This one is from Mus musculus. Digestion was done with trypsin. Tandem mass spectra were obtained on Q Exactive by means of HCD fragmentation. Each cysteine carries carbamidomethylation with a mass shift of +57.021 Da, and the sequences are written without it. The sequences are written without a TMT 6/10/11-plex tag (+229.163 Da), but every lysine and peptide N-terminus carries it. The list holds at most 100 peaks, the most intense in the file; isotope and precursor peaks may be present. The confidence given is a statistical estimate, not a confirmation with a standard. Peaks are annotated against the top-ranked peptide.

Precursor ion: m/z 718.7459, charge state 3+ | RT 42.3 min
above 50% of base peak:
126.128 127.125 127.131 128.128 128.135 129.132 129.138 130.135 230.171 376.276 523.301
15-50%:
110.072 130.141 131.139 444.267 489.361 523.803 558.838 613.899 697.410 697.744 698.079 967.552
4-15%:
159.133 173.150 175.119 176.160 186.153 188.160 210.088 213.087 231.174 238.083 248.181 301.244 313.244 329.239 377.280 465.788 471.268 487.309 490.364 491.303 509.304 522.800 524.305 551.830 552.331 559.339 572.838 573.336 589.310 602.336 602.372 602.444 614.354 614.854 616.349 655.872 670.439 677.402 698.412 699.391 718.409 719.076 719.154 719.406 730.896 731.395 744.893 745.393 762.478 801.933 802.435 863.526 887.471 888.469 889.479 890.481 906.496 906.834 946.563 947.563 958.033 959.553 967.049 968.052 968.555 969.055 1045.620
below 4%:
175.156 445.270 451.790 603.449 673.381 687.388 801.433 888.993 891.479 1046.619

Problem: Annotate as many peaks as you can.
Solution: y1 +K at 376.276 | y2 +I at 489.361 | y3 +L at 602.444 | y4 +C at 762.478 | y5 +T at 863.526 | b1 +V at 329.239 | b2 +D at 444.267 | b4^2+ +KE at 465.788 | b5^2+ +D at 523.301 | b6^2+ +V at 572.838 | y6-64 at 946.563 | a1 at 301.244 | parent-64^3+ at 697.410 | int(DKE) at 602.336 | cleaved tag at 230.171 | reporter ion at 126.128 | reporter ion at 127.125 | reporter ion at 127.131 | reporter ion at 128.128 | reporter ion at 128.135 | reporter ion at 129.132 | reporter ion at 129.138 | reporter ion at 130.135 | reporter ion at 130.141 | reporter ion at 131.139 | cleaved tag 13C at 231.174 | y1 13C at 377.280 | b2 13C at 445.270 | y2 13C at 490.364 | b5^2+ 13C at 523.803 | b5^2+ 13C2 at 524.305 | b6^2+ 13C at 573.336 | y3 13C at 603.449 | parent-64^3+ 13C at 697.744 | parent-64^3+ 13C2 at 698.079 | parent-64^3+ 13C3 at 698.412 | y6-64 13C at 947.563

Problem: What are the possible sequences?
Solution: VDKEDVM(+15.99)TCLIK
Confidence in the match: high, 99%

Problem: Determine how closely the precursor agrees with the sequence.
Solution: The deviation from the calculated m/z of 718.7421 is +5.3 ppm.